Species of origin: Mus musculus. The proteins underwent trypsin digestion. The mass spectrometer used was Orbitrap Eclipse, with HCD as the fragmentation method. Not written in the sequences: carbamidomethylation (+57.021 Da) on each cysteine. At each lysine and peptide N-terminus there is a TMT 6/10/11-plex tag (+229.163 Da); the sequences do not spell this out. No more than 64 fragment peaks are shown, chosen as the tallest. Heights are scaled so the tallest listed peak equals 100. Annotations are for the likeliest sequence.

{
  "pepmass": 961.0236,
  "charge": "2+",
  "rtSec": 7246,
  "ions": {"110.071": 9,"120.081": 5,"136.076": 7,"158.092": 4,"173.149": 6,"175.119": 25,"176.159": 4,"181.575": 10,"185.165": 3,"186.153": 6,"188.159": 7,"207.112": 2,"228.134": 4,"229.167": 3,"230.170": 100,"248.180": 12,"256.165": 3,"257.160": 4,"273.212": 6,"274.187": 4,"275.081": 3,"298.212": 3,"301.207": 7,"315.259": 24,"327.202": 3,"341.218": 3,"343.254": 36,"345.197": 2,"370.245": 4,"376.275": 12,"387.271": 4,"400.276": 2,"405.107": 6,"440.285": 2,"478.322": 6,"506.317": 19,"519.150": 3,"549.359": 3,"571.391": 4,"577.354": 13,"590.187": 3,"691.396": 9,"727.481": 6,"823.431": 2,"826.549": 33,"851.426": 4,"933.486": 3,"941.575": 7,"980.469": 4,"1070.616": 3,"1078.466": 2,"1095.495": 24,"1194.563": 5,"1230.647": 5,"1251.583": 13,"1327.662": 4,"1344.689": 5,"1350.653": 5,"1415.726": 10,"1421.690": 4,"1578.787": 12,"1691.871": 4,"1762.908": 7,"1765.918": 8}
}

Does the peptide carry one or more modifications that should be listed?
No, none to report.

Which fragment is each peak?
175.119 -> y1 +R, 274.187 -> y2 +V, 387.271 -> y3 +L, 571.391 -> y5 +AI, 727.481 -> y7 +GV, 826.549 -> y8 +V, 941.575 -> y9 +D, 1070.616 -> y10 +E, 1230.647 -> y11 +C, 1344.689 -> y12 +N, 1415.726 -> y13 +A, 1578.787 -> y14 +Y, 343.254 -> b1 +L, 506.317 -> b2 +Y, 577.354 -> b3 +A, 691.396 -> b4 +N, 851.426 -> b5 +C, 980.469 -> b6 +E, 1095.495 -> b7 +D, 1194.563 -> b8 +V, 1251.583 -> b9 +G, 1350.653 -> b10 +V, 1421.690 -> b11 +A, 158.092 -> y1-17, 257.160 -> y2-17, 370.245 -> y3-17, 1327.662 -> y12-17, 1078.466 -> b7-17, 315.259 -> a1, 478.322 -> a2, 549.359 -> a3, 823.431 -> a5, 228.134 -> GVA internal, 256.165 -> VGV internal, 275.081 -> NC internal, 298.212 -> AIL internal, 327.202 -> VGVA internal, 341.218 -> GVAI internal, 405.107 -> CED internal, 519.150 -> NCED internal, 136.076 -> imm Y, 230.170 -> whole tag

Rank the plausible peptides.
LYANCEDVGVAILVR, 99%

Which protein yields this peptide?
Cytoglobin (Cygb, Q9CX80), residues 34 to 48.